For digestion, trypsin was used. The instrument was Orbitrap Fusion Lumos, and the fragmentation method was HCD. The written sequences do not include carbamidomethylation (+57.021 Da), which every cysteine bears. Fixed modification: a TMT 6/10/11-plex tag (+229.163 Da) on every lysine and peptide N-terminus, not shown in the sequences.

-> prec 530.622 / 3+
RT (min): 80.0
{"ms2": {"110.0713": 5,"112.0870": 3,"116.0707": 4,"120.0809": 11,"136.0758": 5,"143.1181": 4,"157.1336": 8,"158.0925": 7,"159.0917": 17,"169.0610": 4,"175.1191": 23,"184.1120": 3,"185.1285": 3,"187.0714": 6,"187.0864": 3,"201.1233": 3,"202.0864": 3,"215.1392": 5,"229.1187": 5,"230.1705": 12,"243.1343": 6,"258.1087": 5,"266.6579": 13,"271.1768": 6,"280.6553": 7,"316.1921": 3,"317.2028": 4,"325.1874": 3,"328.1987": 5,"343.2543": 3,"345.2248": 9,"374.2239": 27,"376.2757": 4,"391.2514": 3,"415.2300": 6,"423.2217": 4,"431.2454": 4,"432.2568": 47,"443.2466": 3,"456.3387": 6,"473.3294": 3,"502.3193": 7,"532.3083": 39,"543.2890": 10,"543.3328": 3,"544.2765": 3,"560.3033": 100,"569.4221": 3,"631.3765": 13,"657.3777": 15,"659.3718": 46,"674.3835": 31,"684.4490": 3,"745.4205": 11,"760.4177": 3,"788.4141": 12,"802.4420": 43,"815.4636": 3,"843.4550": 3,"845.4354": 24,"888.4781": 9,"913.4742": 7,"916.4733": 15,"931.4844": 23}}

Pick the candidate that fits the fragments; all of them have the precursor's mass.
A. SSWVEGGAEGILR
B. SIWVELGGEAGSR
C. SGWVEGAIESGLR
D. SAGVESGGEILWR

Answer: C
Compare the matched b and y ions: 2 for A, 2 for B, 14 for C and 3 for D.

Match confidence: 0.99
Annotation:
mz,ion
112.0870,imm R-NH3
157.1336,internal-AI-CO
158.0925,y1-NH3+
159.0917,imm W
169.0610,internal-EG-H2O
175.1191,y1+
185.1285,internal-AI
187.0714,internal-EG
201.1233,internal-VE-CO
215.1392,internal-IE-CO
229.1187,internal-VE
230.1705,tag ion
243.1343,internal-IE
258.1087,internal-EGA
271.1768,y2-NH3+
317.2028,b1+
328.1987,y3-NH3+
345.2248,y3+
374.2239,b2+
415.2300,y4-NH3+
432.2568,y4+
532.3083,a3+
543.2890,y5-H2O+
544.2765,y5-NH3+
560.3033,b3+
631.3765,a4+
659.3718,b4+
674.3835,y6+
745.4205,y7+
760.4177,a5+
788.4141,b5+
802.4420,y8+
845.4354,b6+
888.4781,a7+
913.4742,y9-H2O+
916.4733,b7+
931.4844,y9+